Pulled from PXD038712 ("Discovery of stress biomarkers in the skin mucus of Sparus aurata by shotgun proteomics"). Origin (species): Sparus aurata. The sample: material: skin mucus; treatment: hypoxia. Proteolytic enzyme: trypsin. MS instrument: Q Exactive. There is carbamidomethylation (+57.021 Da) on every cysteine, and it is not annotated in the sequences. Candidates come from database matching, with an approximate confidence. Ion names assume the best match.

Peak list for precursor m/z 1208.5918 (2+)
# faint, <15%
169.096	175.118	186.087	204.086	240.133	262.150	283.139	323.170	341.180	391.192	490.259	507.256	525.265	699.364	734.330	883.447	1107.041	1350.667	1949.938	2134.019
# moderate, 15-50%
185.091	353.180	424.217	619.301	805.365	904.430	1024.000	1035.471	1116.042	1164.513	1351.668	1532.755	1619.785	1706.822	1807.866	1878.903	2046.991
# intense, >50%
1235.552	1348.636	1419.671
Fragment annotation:
| m/z | ion |
|---|---|
| 169.096 | AP internal |
| 175.118 | y_1 |
| 185.091 | PS internal |
| 186.087 | b_2 |
| 240.133 | PAA internal |
| 262.150 | y_2 |
| 283.139 | b_3 |
| 341.180 | PAAT internal |
| 353.180 | APSP internal |
| 391.192 | y_3 |
| 424.217 | PSPAA internal |
| 490.259 | y_4 |
| 525.265 | PSPAAT internal |
| 619.301 | y_5 |
| 734.330 | y_6 |
| 805.365 | y_7 |
| 904.430 | y_8 |
| 1024.000 | y_20++ |
| 1035.471 | y_9 |
| 1107.041 | y_22-H2O++ |
| 1116.042 | y_22++ |
| 1164.513 | y_10 |
| 1235.552 | y_11 |
| 1348.636 | y_12 |
| 1419.671 | y_13 |
| 1532.755 | y_14 |
| 1619.785 | y_15 |
| 1706.822 | y_16 |
| 1807.866 | y_17 |
| 1878.903 | y_18 |
| 1949.938 | y_19 |
| 2046.991 | y_20 |
| 2134.019 | y_21 |
Possible identities:
* NAPSPAATSSLAIAEMVADEVESR (confidence 99%)
Chemical formula: C100H166N28O39S | Calculated monoisotopic mass: 2415.1588 Da | Mass error: +4.3 ppm | Matched intensity: 92% | Cleavages seen: 22 of 23 | Protein: L-2-hydroxyglutarate dehydrogenase, mitochondrial (L2HGDH, A0A671X3U8) | Organism: Sparus aurata | Order not fixed by the main ion series: N1-A2